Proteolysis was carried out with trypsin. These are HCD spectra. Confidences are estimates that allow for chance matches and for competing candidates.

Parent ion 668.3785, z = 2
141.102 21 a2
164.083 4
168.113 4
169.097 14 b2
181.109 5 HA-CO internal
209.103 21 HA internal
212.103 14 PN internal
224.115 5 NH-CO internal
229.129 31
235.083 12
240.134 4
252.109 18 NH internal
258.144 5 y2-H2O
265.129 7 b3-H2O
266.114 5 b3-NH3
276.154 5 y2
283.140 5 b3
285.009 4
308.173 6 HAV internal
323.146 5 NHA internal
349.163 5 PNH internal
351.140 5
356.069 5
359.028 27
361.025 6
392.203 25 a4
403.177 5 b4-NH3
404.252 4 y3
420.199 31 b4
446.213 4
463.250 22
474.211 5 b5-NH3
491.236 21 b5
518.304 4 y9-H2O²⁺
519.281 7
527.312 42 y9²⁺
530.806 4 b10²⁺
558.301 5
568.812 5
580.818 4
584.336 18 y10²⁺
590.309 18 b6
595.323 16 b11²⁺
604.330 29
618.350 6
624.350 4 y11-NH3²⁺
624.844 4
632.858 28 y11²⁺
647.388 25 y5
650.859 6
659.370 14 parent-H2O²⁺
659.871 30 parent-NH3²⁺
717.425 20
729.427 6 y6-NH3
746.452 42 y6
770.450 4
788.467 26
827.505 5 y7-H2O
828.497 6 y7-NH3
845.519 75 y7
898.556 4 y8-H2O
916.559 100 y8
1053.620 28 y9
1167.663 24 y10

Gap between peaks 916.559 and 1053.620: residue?
The gap amounts to 137.061; the matching residue is histidine (H) at residue mass 137.059.

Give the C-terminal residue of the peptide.
K, that is, lysine.

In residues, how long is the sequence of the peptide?
12 amino acid residues.

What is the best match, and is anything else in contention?
APNHAVVSRKEK
P(correct): 0.99

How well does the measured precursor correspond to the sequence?
The calculated m/z comes out at 668.3782, for an error of +0.4 ppm.

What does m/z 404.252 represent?
You are looking at y3 at m/z 404.252, which corresponds to the last 3 residues (KEK), charge 1+.